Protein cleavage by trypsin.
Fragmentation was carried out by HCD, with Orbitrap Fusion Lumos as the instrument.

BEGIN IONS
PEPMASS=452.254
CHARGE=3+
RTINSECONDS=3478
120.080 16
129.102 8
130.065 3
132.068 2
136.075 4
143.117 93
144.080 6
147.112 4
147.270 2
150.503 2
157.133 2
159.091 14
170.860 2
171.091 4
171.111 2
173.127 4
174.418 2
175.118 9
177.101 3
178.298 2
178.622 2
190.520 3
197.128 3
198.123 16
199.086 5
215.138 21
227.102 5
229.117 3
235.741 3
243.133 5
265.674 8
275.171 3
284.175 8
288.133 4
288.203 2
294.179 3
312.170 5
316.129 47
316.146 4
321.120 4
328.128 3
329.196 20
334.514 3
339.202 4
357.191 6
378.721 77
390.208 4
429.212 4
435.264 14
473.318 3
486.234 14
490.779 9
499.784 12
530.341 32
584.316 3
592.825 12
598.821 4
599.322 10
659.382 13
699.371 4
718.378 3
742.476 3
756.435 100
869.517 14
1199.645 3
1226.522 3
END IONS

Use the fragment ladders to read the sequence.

Neutral mass 1353.740 Da (precursor m/z 452.254, 3+).

Starting from water plus a proton (19.018), the y series reads from the C-terminus:
y1 175.118: +156.100 = R
y ion 473.318: +298.200 = a gap that this step does not resolve
y ion 530.341: +57.023 = G
y ion 659.382: +129.041 = E
y ion 756.435: +97.053 = P
y ion 869.517: +113.082 = L/I
Gap from the last y ion to MH+: 485.23 = a gap that this step does not resolve

For the b series, read from the N-terminus and start from a proton (1.007):
b1 171.111: +170.104 = L/I with the terminal +57.02
b2 357.191: +186.080 = W
b3 486.234: +129.043 = E
b4 599.322: +113.088 = L/I

Sequence with mass gaps: [Carbamidomethyl]-LWELPEG[298.200 Da]R. Read L as L or I.

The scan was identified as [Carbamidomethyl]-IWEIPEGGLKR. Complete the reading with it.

GLK weighs 298.200, for the gap of 298.200.
Total: 1353.740 Da calculated, 1353.740 Da from the precursor.

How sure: very likely, 85%
Assignments:
y7+	756.435
a1+	143.117
y7++	378.721
internal-WE	316.129
y5+	530.341
internal-EI-CO	215.138
a2+	329.196
y8+	869.517
y8++	435.264
b3+	486.234
immonium W	159.091
y6+	659.382
y10++	592.825
y9++	499.784
b4+	599.322
y9-H2O++	490.779
y1+	175.118
y5++	265.674
b2+	357.191
internal-EI	243.133
internal-PE	227.102
internal-WEI	429.212
internal-WE-CO	288.133
y4+	473.318
y10-NH3++	584.316
b1+	171.111